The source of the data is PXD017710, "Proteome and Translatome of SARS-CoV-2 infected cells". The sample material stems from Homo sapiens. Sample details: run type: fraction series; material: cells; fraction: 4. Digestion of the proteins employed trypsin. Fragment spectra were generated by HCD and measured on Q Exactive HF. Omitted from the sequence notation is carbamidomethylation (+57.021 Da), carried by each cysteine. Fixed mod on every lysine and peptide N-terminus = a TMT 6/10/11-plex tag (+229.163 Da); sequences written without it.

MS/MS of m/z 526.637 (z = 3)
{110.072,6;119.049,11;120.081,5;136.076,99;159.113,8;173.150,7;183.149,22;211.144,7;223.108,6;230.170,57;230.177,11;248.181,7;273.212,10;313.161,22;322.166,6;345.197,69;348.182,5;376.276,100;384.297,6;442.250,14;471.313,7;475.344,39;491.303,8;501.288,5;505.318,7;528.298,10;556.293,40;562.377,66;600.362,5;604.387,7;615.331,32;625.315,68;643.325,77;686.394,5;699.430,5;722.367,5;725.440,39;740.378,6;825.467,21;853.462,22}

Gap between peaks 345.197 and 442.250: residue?
A gap of 97.053 fits proline (P), residue mass 97.053.

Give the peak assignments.
376.276 y1 +K
475.344 y2 +V
562.377 y3 +S
725.440 y4 +Y
345.197 b1 +D
442.250 b2 +P
556.293 b3 +N
643.325 b4 +S
740.378 b5 +P
853.462 b6 +L
625.315 b4-H2O
722.367 b5-H2O
528.298 a3
615.331 a4
825.467 a6
183.149 internal-PL-CO
211.144 internal-PL
136.076 immonium Y
230.170 whole tag

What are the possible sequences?
DPNSPLYSVK (99%)

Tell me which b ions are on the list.
b1, b2, b3, b4, b5 and b6.

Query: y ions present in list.
y1, y2, y3 and y4.